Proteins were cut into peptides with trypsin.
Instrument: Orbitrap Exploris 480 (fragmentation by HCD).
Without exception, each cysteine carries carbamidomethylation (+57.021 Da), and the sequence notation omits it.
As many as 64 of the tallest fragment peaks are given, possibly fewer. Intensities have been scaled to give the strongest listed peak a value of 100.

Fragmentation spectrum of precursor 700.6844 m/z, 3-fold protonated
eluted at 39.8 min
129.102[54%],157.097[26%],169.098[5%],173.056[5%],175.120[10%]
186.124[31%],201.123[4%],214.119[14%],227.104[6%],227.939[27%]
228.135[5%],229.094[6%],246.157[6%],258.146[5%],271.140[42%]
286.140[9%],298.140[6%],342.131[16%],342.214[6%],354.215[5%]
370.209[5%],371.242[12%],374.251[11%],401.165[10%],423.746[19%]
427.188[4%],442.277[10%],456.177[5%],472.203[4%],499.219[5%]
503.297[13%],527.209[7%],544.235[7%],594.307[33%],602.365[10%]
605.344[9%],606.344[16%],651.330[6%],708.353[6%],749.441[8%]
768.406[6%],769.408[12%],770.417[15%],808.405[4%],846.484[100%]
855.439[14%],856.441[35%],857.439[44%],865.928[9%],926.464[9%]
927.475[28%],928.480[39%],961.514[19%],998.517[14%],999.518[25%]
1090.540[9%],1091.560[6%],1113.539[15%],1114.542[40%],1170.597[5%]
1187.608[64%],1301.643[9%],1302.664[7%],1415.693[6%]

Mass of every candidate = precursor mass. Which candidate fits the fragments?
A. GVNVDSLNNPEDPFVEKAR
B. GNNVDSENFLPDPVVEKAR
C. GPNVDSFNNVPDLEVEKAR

A, sequence GVNVDSLNNPEDPFVEKAR. The number of matched b and y ions is 21 for A, 5 for B and 5 for C.

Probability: 0.99
Fragment annotation: 129.10 a2 | 157.10 b2 | 175.12 y1 | 186.12 internal VN-CO | 201.12 internal SL | 214.12 internal VN | 227.10 internal PE | 228.14 internal LN | 229.09 internal NN | 246.16 y2 | 258.15 internal EK | 271.14 b3 | 342.13 internal PED | 342.21 a4 | 370.21 b4 | 374.25 y3 | 423.75 y7(2+) | 503.30 y4 | 594.31 y10(2+) | 602.37 y5 | 651.33 y11(2+) | 708.35 y12(2+) | 749.44 y6 | 808.41 y14(2+) | 846.48 y7 | 865.93 y15(2+) | 961.51 y8 | 1090.54 y9 | 1170.60 y10-NH3 | 1187.61 y10 | 1301.64 y11 | 1415.69 y12